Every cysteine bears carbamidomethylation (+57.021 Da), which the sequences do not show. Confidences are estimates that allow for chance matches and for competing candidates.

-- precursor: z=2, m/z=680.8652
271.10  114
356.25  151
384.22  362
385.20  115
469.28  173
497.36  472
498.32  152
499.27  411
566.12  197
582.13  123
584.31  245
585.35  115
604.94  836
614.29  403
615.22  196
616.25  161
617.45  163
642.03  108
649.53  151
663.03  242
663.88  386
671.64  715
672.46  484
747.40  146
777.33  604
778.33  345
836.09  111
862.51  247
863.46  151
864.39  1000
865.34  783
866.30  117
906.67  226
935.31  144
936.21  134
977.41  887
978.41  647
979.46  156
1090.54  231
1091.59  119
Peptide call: AAGAILSYDPNLR
ID confidence: 0.99
Next best: none in contention
Modifications: none
Elemental formula: C60H97N17O19
Monoisotopic mass: 1359.7147 Da
Mass error: +0.9 ppm
Matched intensity: 63%
Bond coverage: 6 of 12
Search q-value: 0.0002
From protein: fructokinase (KP509_12G042500, A0A8T2TL62)
Location: 249-261
Neutral mass: 1359.716 Da
Assigned peaks: 864.39 = y7 | 977.41 = y8 | 671.64 = parent-H2O 2+ | 978.41 = y8 M+1 | 777.33 = y6 | 497.36 = b6 | 499.27 = y4 | 614.29 = y5 | 384.22 = b5 | 778.33 = y6 M+1 | 862.51 = b9 | 584.31 = b7 | 1090.54 = y9 | 615.22 = y5 M+1 | 469.28 = a6 | 498.32 = b6 M+1 | 356.25 = a5 | 863.46 = b9 M+1 | 747.40 = b8 | 1091.59 = y9 M+1 | 585.35 = b7 M+1 | 271.10 = b4

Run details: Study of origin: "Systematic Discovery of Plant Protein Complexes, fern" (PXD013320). Source organism: Ceratopteris richardii. Recorded for this sample: run type: fraction series; material: frond extract; extract: native extract, size exclusion chromatography. Digestion of the proteins employed trypsin. Spectra were acquired on Orbitrap Fusion. MS2 resolution: low (0.5 m/z tolerance).